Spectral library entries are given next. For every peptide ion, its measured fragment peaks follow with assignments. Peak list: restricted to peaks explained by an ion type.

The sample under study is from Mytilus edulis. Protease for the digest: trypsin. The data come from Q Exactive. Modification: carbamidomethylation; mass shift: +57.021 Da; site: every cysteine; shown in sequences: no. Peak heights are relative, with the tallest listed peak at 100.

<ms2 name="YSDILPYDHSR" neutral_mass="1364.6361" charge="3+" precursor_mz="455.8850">
<mz>110.071 112.087 136.075 158.091 175.118 201.122 203.065 223.106 225.096 229.116 233.127 251.101 253.091 261.123 262.149 316.148 348.116 366.129 376.148 382.179 387.678 399.207 444.216 497.209 514.232 677.293 756.336 757.322 774.347 887.431 1000.508</mz>
<y>19 3 100 3 15 18 5 13 2 7 6 3 2 1 3 10 3 4 3 2 22 25 4 1 12 18 4 5 58 7 1</y>
<ann>"immonium H" "immonium R-NH3" "immonium Y" "y1-NH3+" "y1+" "DI-CO internal" "SD internal" "a2+" "HS internal" "DI internal" "PY-CO internal" "b2+" "DH internal" "PY internal" "y2+" "SDI internal" "b3-H2O+" "b3+" "PYD internal" "y3-NH3+" "y6++" "y3+" "y7++" "y4-NH3+" "y4+" "y5+" "y6-H2O+" "y6-NH3+" "y6+" "y7+" "y8+"</ann>
</ms2>
Confidence in the match: near certain

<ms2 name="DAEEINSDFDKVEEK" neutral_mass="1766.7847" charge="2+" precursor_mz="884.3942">
<mz>129.102 130.085 147.112 159.075 187.070 258.143 276.155 298.102 316.114 387.185 405.191 445.155 504.260 632.357 672.274 726.849 747.385 894.445 1009.468 1096.518 1193.528 1210.553 1306.613 1323.635</mz>
<y>100 12 28 39 51 11 10 6 57 10 6 57 8 26 6 7 8 12 11 42 35 83 11 35</y>
<ann>"y1-H2O+" "y1-NH3+" "y1+" "a2+" "b2+" "y2-H2O+" "y2+" "b3-H2O+" "b3+" "y3-H2O+" "y3+" "b4+" "y4+" "y5+" "b6+" "y12++" "y6+" "y7+" "y8+" "y9+" "y10-NH3+" "y10+" "y11-NH3+" "y11+"</ann>
</ms2>
Confidence in the match: very likely

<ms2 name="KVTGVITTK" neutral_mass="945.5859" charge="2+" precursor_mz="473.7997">
<mz>72.081 74.060 84.081 86.097 101.107 129.102 130.086 147.113 211.143 228.170 230.149 248.160 258.144 329.218 349.208 357.213 371.227 444.281 462.293 465.289 485.307 618.379 719.428 818.496</mz>
<y>17 11 92 21 7 100 13 17 3 6 2 10 17 6 19 5 3 1 8 5 3 8 40 12</y>
<ann>"immonium V" "immonium T" "immonium K-NH3" "immonium L/I" "a1+" "y1-H2O+" "y1-NH3+" "y1+" "b2-NH3+" "b2+" "y2-H2O+" "y2+" "VTG internal" "b3+" "y3+" "VTGV internal" "TGVI internal" "y4-H2O+" "y4+" "p-NH3++" "b5+" "y6+" "y7+" "y8+"</ann>
</ms2>
Confidence in the match: near certain